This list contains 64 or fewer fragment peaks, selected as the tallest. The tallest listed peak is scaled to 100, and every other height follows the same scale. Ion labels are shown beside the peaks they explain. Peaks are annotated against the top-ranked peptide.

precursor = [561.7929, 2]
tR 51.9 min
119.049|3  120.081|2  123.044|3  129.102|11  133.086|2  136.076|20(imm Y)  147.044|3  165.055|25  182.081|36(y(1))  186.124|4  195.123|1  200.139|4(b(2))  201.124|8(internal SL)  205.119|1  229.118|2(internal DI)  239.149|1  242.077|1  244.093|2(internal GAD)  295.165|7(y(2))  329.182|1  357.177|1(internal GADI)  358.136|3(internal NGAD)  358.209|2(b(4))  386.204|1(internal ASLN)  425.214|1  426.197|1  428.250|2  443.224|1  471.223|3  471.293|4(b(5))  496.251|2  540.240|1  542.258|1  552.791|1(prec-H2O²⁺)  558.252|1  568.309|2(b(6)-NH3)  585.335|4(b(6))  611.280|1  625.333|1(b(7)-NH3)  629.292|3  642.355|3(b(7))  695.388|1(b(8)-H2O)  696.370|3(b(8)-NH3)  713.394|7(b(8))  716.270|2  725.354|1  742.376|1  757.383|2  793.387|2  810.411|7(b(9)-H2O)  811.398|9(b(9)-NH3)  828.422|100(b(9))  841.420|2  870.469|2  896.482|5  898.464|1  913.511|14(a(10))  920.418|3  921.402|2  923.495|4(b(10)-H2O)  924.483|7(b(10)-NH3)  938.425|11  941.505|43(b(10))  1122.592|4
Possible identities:
* AKASLNGADIY | 95%
Mods: none
Mass error: -0.4 ppm
Bond coverage: 8 of 10
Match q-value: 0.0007
Protein: Heterogeneous nuclear ribonucleoprotein L (HNRNPL, P14866)
Location: 247-257
Residues the ladder does not order: A1-K2, A3-S4

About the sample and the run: The sample under study is from Homo sapiens. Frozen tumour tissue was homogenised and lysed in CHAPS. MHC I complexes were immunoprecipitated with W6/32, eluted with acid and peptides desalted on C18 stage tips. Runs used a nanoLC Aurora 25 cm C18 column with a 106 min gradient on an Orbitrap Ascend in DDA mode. Sample details: material: primary tumor tissue (colon); clinical group: colorectal adenocarcinoma; extract: HLA class I peptides (W6/32 immunoprecipitation). Keep in mind that nobody digested this sample with a protease before measuring it. These spectra were measured on Orbitrap Ascend.